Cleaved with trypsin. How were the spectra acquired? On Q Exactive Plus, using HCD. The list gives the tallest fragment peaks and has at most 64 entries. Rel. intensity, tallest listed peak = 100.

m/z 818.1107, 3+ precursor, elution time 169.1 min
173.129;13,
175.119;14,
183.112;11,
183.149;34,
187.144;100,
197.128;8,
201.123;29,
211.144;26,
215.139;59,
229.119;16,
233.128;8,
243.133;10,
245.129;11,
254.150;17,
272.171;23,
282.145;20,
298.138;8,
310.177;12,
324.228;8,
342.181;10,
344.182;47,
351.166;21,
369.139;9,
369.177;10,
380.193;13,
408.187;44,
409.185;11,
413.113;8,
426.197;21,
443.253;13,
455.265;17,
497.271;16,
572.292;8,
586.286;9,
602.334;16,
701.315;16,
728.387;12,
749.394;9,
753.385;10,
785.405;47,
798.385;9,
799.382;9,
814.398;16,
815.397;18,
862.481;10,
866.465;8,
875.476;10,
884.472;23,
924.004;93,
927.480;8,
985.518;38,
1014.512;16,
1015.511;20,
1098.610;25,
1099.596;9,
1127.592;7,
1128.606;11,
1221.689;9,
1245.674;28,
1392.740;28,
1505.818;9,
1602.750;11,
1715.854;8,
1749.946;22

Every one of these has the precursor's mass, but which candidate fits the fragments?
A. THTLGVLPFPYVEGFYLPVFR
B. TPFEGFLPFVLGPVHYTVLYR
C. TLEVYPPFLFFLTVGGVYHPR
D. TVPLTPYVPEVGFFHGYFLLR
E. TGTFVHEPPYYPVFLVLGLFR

Answer: C (TLEVYPPFLFFLTVGGVYHPR).

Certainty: 0.99
Fragment assignments: 175.119 (y1+), 272.171 (y2+), 572.292 (y4+), 728.387 (y6+), 785.405 (y7+), 884.472 (y8+), 985.518 (y9+), 1098.610 (y10+), 1245.674 (y11+), 1392.740 (y12+), 1505.818 (y13+), 1749.946 (y15+), 875.476 (y15++), 924.004 (y16++), 215.139 (b2+), 344.182 (b3+), 443.253 (b4+), 866.465 (y15-H2O++), 197.128 (b2-H2O+), 187.144 (a2+), 173.129 (int. TV-CO), 183.112 (int. TV-H2O), 201.123 (int. TV), 229.119 (int. EV), 243.133 (int. LE), 245.129 (int. PF), 342.181 (int. PPF), 455.265 (int. PPFL), 602.334 (int. PPFLF)